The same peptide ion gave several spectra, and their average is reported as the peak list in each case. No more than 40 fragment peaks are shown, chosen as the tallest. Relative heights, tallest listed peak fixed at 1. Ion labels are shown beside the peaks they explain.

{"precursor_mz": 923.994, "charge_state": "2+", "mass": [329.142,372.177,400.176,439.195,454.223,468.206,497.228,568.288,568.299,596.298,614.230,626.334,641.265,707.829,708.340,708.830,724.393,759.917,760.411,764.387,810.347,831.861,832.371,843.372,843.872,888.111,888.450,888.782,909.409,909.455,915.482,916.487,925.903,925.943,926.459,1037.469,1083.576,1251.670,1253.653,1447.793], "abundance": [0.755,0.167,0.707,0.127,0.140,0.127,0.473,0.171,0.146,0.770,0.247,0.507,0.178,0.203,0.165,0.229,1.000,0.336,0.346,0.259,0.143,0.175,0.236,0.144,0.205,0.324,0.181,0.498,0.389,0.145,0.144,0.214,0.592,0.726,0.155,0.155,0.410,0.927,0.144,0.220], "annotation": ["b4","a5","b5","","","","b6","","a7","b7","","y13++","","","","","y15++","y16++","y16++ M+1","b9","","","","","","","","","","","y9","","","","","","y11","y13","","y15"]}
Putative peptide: DAAAAPVPAPAPAAGFPSLR [fairly high]
Chemical formula: C84H131N23O24 | Calculated mass: 1845.9737 Da | Residues the ladder does not order: D1-A4, P8-A9, P10-A11, P12-R20

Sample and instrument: The material is from Zea mays. Fragmentation by CID.